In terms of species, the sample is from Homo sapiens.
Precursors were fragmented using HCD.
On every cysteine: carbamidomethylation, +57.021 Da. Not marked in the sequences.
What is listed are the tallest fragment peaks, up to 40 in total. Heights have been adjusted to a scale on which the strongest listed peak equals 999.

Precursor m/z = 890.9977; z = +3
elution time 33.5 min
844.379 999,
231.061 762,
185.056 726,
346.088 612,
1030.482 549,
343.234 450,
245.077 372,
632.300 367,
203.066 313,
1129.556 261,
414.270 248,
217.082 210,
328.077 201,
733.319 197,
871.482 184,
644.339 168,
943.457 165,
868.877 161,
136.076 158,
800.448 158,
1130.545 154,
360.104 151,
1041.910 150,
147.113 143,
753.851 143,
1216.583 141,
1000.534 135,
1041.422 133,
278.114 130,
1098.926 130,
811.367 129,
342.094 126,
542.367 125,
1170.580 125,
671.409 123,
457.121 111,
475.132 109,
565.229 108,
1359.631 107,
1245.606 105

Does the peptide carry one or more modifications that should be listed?
No.

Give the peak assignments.
147.113 is y1 | 343.234 is y3 | 414.270 is y4 | 542.367 is y5 | 671.409 is y6 | 800.448 is y7 | 871.482 is y8 | 1000.534 is y9 | 1359.631 is y12 | 753.851 is y13^2+ | 811.367 is y14^2+ | 868.877 is y15^2+ | 1041.422 is y18^2+ | 1098.926 is y19^2+ | 231.061 is b2 | 346.088 is b3 | 475.132 is b4 | 328.077 is b3-18 | 457.121 is b4-18 | 203.066 is a2 | 217.082 is internal DE-28 | 245.077 is internal DE | 342.094 is internal DDE-18 | 360.104 is internal DDE

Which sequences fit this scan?
#1 DDDEDDDDDDFDDEEAEEKAPVK, 0.99

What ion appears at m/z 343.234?
At m/z 343.234: y3, corresponding to the last 3 residues (PVK), charge 1+.